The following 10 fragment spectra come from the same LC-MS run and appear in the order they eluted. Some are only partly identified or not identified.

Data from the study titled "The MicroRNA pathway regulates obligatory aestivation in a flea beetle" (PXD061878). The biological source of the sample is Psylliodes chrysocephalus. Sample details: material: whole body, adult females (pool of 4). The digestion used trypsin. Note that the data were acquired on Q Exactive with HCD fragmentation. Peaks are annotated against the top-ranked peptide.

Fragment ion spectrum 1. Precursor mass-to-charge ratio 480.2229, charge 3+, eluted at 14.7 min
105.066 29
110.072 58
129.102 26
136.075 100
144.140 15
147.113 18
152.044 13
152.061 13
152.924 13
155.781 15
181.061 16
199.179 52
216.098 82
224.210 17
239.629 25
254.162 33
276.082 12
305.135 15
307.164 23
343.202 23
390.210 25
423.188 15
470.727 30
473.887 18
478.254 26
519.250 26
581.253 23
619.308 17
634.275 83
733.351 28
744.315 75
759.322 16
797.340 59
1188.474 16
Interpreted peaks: 390.210 y(3) +SQR, 519.250 y(4) +E, 634.275 y(5) +D, 797.340 y(6) +Y, 254.162 b(2) +RP, 478.254 b(4) +HS, 239.629 b(4)^2, 473.887 prec-H2O^3, 216.098 internal SQ, 110.072 Imm-H, 136.075 Imm-Y
Top hit: RPHSYYDESQR with an M+1 precursor
Reliability: 0.99
Not ruled out: none

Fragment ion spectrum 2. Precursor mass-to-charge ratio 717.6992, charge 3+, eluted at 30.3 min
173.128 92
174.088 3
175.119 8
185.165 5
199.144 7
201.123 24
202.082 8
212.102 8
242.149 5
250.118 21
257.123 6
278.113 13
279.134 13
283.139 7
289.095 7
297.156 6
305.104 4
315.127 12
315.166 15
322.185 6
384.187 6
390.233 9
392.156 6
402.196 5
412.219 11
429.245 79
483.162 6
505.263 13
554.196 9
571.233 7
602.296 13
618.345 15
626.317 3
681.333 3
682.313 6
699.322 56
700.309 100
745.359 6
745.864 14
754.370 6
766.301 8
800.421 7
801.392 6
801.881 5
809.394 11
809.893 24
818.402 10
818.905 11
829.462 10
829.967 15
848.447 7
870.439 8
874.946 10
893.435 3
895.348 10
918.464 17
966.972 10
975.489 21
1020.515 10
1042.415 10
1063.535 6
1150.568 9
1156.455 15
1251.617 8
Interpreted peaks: 390.233 y(3) +KDK, 505.263 y(4) +D, 618.345 y(5) +L, 848.447 y(7) +MV, 1063.535 y(9) +SQ, 1150.568 y(10) +S, 1251.617 y(11) +T, 626.317 y(11)^2, 754.370 y(13)^2 +QQ, 818.402 y(14)^2 +Q, 874.946 y(15)^2 +L, 918.464 y(16)^2 +S, 975.489 y(17)^2 +N, 201.123 b(2) +SL, 315.166 b(3) +N, 402.196 b(4) +S, 681.333 y(12)-H2O^2, 745.359 y(13)-H2O^2, 745.864 y(13)-NH3^2, 809.394 y(14)-H2O^2, 809.893 y(14)-NH3^2, 966.972 y(17)-NH3^2, 297.156 b(3)-H2O, 384.187 b(4)-H2O, 173.128 a(2), 818.905 y(14)^2 isotope
Top hit: SLNSLQQQTSSQMVLDKDK with an M+1 precursor
Reliability: 0.99
Not ruled out: none

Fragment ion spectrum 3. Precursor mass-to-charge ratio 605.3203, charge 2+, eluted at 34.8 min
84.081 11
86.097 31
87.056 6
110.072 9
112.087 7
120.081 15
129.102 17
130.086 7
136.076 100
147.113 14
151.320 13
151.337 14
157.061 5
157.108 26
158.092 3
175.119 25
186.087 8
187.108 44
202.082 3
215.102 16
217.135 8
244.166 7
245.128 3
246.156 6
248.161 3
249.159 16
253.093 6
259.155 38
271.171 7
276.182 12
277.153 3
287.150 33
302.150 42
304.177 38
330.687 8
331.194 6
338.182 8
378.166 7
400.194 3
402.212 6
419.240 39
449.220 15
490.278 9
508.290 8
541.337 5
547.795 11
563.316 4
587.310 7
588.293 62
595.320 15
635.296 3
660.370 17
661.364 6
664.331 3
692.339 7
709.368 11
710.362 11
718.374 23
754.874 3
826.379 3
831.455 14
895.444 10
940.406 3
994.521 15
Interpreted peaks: 147.113 y(1) +K, 248.161 y(2) +T, 718.374 y(6), 831.455 y(7) +L, 994.521 y(8) +Y, 215.102 b(2) +DV, 378.166 b(3) +Y, 129.102 y(1)-H2O, 130.086 y(1)-NH3, 187.108 a(2), 84.081 Imm-K-NH3, 86.097 Imm-L/I, 87.056 Imm-N, 136.076 Imm-Y
Top hit: DVYLNNELTK with an M+1 precursor
Reliability: 0.75
Not ruled out: something else [0.25]

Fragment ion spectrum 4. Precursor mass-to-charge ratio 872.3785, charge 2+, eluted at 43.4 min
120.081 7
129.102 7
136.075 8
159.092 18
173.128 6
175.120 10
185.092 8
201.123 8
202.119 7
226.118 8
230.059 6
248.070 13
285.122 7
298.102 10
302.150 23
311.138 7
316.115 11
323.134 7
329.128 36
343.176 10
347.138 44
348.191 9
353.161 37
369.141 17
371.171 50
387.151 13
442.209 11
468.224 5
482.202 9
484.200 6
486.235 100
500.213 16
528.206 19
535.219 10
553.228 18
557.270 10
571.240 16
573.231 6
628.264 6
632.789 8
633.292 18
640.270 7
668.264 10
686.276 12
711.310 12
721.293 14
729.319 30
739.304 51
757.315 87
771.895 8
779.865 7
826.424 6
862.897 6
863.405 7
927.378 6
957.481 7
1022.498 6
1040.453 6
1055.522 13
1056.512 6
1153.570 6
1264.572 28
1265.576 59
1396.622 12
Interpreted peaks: 175.120 y(1) +R, 927.378 y(7), 1040.453 y(8) +L, 1265.576 y(10) +PQ, 633.292 y(10)^2, 1396.622 y(11) +M, 248.070 b(2) +C[Carbamidomethyl]S, 347.138 b(3) +V, 230.059 b(2)-H2O, 329.128 b(3)-H2O, 686.276 b(6)-NH3, 120.081 Imm-F
Top hit: C[Carbamidomethyl]SVMPQLN[Deamidated]EC[Carbamidomethyl]FNSR with an M+1 precursor
Reliability: 0.35
Not ruled out: C[Carbamidomethyl]SVMPQLNEC[Carbamidomethyl]FNSR with an M+2 precursor [0.10]; C[Carbamidomethyl]SVMPQLNEC[Carbamidomethyl]FN[Deamidated]SR with an M+1 precursor [0.10]; something else [0.45]
A deamidated peptide is hard to tell from a heavier isotope of the unmodified one.

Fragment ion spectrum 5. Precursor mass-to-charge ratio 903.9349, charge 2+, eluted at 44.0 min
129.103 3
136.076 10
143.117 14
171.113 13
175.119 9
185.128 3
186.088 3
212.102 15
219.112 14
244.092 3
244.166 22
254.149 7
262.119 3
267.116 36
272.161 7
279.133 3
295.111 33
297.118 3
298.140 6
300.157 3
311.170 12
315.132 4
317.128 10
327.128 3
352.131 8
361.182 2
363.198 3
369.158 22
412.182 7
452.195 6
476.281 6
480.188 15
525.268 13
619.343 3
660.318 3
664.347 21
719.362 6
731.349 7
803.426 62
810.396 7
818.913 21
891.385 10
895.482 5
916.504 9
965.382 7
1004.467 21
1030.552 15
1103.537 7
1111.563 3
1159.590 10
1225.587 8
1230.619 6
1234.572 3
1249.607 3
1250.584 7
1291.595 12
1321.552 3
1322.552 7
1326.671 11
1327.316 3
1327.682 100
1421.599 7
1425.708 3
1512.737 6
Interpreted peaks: 244.166 y(2) +PK, 660.318 y(6), 731.349 y(7) +A, 891.385 y(8) +C[Carbamidomethyl], 1004.467 y(9) +L, 1103.537 y(10) +V, 1234.572 y(11) +M, 1291.595 y(12) +G, 171.113 b(2) +GI, 300.157 b(3) +E, 129.103 y(1)-H2O, 143.117 a(2), 272.161 a(3)
Top hit: GIESQGMVLC[Carbamidomethyl]ASVDDPK with an M+1 precursor
Reliability: 0.90
Not ruled out: none

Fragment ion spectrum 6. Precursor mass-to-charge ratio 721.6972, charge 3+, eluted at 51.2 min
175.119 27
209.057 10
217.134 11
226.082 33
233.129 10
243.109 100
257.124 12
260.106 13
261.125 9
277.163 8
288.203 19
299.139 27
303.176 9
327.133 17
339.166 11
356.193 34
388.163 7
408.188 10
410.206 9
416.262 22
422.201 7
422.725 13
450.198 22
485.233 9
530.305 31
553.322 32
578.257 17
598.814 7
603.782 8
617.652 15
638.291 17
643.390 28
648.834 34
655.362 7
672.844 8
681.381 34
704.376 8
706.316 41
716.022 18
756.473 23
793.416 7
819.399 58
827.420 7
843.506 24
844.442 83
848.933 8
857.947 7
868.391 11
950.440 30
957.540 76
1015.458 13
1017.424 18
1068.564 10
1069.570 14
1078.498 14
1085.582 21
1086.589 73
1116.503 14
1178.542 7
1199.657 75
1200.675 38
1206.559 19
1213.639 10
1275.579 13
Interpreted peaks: 175.119 y(1) +R, 288.203 y(2) +L, 416.262 y(3) +Q, 553.322 y(4) +H, 277.163 y(4)^2, 681.381 y(5) +Q, 844.442 y(6) +Y, 422.725 y(6)^2, 1085.582 y(8) +QI, 1213.639 y(9) +Q, 672.844 y(10)^2 +M, 793.416 y(12)^2 +QI, 848.933 y(13)^2 +Q[Ammonia-loss], 578.257 b(5), 706.316 b(6) +Q, 819.399 b(7) +I, 410.206 b(7)^2, 950.440 b(8) +M, 1078.498 b(9) +Q, 1206.559 b(10) +Q, 603.782 b(10)^2, 827.420 y(6)-NH3, 1068.564 y(8)-NH3, 598.814 y(9)-NH3^2, 716.022 prec-NH3^3, 257.124 internal QQ, 260.106 internal MQ, 388.163 internal MQQ
Top hit: ELAH[Oxidation]Q[Ammonia-loss]QIMQQIYQHQLR
Reliability: 0.75
Not ruled out: something else [0.25]

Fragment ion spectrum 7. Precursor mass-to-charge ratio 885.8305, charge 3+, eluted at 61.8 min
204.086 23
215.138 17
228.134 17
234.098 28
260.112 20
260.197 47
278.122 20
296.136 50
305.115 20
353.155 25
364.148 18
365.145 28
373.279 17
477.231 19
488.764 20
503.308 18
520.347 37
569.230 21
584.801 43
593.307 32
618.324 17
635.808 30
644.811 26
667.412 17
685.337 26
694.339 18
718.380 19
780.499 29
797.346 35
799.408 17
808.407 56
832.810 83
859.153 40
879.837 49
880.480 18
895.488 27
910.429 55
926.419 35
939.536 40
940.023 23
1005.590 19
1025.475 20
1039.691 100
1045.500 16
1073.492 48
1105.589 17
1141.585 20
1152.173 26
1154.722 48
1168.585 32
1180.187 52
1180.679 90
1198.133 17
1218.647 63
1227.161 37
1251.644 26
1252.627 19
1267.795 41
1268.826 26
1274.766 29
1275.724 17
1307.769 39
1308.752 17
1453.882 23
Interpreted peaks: 260.197 y(2) +IK, 373.279 y(3) +I, 1039.691 y(9), 520.347 y(9)^2, 1154.722 y(10) +D, 1267.795 y(11) +I, 1453.882 y(13) +SV, 1180.187 y(21)^2, 832.810 y(22)^3 +H, 296.136 b(3) +GTH, 353.155 b(4) +G, 569.230 b(6) +SE, 797.346 b(8) +LD, 910.429 b(9) +I, 1073.492 b(10) +Y, 644.811 b(12)^2 +KS, 694.339 b(13)^2 +V, 808.407 b(15)^2 +ID, 1141.585 b(21)^2, 1198.133 b(22)^2 +I, 278.122 b(3)-H2O, 635.808 b(12)-H2O^2, 685.337 b(13)-H2O^2, 799.408 b(15)-H2O^2, 1045.500 a(10), 879.837 prec-NH3^3, 228.134 internal LN, 667.412 internal PTKLNI, 1180.679 y(21)^2 isotope
Top hit: GTHGSELDIYKSVIDPTKLNIIIK with an M+1 precursor
Reliability: 0.99
Not ruled out: none

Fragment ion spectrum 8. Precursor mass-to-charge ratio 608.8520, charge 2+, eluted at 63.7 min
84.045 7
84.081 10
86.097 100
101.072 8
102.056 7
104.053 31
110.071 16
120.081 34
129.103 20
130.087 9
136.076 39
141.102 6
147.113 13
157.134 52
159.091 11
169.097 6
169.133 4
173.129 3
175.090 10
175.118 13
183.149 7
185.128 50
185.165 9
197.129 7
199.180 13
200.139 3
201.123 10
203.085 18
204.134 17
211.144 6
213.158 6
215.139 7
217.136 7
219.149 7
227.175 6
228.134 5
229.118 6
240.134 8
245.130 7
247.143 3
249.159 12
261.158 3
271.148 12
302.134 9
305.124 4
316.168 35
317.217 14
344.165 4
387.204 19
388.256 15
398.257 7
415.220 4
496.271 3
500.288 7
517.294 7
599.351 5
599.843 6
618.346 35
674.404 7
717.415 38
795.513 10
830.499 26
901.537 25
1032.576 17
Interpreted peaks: no ion series assigned
Top hit: no confident match

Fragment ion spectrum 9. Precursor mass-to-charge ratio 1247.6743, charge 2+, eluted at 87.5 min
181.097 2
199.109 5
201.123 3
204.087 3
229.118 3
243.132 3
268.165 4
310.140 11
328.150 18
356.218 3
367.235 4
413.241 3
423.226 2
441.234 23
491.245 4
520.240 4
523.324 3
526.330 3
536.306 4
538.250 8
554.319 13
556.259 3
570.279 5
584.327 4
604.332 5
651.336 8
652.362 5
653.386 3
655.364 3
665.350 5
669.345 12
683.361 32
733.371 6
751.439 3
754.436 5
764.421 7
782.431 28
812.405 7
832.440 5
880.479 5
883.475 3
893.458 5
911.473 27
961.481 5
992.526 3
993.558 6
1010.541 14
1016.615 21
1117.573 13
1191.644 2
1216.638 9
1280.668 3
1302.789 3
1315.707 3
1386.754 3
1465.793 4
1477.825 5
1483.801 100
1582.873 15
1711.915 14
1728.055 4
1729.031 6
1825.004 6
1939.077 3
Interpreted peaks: 491.245 y(5), 604.332 y(6) +L, 733.371 y(7) +E, 832.440 y(8) +V, 961.481 y(9) +E, 1117.573 y(11) +GV, 1216.638 y(12) +V, 1315.707 y(13) +V, 1386.754 y(14) +A, 1483.801 y(15) +P, 1582.873 y(16) +V, 1711.915 y(17) +E, 1825.004 y(18) +L, 229.118 b(2) +EV, 556.259 b(5) +PTE, 669.345 b(6) +L, 782.431 b(7) +L, 911.473 b(8) +E, 1010.541 b(9) +V, 1465.793 y(15)-H2O, 538.250 b(5)-H2O, 651.336 b(6)-H2O, 764.421 b(7)-H2O, 893.458 b(8)-H2O, 992.526 b(9)-H2O, 201.123 a(2), 754.436 a(7), 883.475 a(8), 181.097 internal PT-H2O, 199.109 internal PT, 243.132 internal EL, 268.165 internal VPA, 310.140 internal PTE-H2O, 328.150 internal PTE, 356.218 internal ELL, 367.235 internal VPAV, 441.234 internal PTEL, 523.324 internal PAVVGV, 554.319 internal PTELL, 683.361 internal PTELLE
Top hit: EVPTELLEVPAVVGVEVELSEAGK with an M+1 precursor
Reliability: 0.99
Not ruled out: none

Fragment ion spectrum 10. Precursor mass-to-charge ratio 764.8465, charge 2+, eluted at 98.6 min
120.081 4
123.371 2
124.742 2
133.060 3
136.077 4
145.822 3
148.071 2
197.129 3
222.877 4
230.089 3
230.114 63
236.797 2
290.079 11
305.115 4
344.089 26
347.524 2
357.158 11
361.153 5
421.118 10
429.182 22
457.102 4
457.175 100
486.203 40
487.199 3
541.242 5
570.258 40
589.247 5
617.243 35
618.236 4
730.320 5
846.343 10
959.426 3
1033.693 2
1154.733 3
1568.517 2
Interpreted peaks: 133.060 y(1) +N, 230.114 y(2) +P, 361.153 y(3) +M, 846.343 y(7), 959.426 y(8) +I, 344.089 b(3) +C[Pyro-carbamidomethyl]AE, 457.175 b(4) +L, 570.258 b(5) +L, 429.182 a(4), 197.129 internal PV, 290.079 internal C[Carbamidomethyl]E, 357.158 internal PVC[Carbamidomethyl], 421.118 internal C[Carbamidomethyl]EM, 486.203 internal PVC[Carbamidomethyl]E, 617.243 internal PVC[Carbamidomethyl]EM
Top hit: C[Pyro-carbamidomethyl]AELLIPVC[Carbamidomethyl]EMPN
Reliability: 0.70
Not ruled out: something else [0.30]